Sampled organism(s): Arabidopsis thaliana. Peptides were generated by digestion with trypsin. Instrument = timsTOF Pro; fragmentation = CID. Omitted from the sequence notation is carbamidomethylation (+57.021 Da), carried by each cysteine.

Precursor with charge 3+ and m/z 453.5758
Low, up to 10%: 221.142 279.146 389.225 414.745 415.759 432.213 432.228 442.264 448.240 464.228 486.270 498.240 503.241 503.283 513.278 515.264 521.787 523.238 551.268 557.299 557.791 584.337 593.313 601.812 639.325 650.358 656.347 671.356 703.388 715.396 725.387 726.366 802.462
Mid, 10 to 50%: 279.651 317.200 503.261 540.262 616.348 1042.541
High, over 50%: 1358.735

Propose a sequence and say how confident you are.
RREDVSIADAAR (confidence 99%)

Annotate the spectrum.
- 1042.541: b9
- 503.261: y5
- 317.200: y3
- 616.348: y6
- 540.262: b4-NH3
- 703.388: y7
- 557.299: b10++
- 802.462: y8
- 279.146: b4++
- 726.366: b6-NH3
- 601.812: y11++
- 656.347: b5
- 442.264: b3
- 432.213: y4
- 725.387: b6-H2O
- 639.325: b5-NH3

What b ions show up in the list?
b3, b4, b5, b9 and b10.

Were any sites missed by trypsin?
The sequence shows 2: after R1 and R2.

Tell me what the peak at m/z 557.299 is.
The peak at m/z 557.299 belongs to b10++, i.e. the first 10 residues (RREDVSIADA), charge 2+.

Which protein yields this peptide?
Emb|CAB51351.1 (Q9FMP1), residues 127 to 138; the same sequence is also encoded elsewhere (other genes: 4).